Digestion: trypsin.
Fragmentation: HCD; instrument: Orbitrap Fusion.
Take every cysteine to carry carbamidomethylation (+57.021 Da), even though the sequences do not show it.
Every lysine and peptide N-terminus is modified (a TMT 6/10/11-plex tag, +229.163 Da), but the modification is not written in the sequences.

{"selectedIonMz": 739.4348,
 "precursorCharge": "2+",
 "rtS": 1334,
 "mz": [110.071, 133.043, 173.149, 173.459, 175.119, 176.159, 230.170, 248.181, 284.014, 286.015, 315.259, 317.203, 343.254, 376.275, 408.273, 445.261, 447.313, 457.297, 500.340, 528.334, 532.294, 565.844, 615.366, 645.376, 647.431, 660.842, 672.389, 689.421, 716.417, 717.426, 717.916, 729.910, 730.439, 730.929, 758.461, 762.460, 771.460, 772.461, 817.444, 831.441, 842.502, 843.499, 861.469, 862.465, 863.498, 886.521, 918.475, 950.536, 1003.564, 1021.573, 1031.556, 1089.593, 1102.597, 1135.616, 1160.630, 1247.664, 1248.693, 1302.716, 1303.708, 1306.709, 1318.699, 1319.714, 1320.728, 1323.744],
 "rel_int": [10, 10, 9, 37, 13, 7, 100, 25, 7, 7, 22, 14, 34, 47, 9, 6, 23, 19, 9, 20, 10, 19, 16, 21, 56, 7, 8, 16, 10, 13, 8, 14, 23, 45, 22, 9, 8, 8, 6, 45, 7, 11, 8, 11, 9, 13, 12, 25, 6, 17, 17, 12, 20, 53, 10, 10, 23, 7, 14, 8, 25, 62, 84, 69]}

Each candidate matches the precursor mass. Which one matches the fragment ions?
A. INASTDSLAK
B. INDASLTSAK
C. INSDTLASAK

Answer: A (INASTDSLAK). The number of matched b and y ions is 17 for A, 8 for B and 8 for C.

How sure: 99%
Annotation: 376.275 y1, 447.313 y2, 647.431 y4, 762.460 y5, 863.498 y6, 950.536 y7, 1021.573 y8, 1135.616 y9, 343.254 b1, 457.297 b2, 528.334 b3, 615.366 b4, 716.417 b5, 831.441 b6, 918.475 b7, 1031.556 b8, 1102.597 b9, 1003.564 y8-H2O, 315.259 a1, 500.340 a3, 730.929 prec-NH3(2+), 230.170 whole tag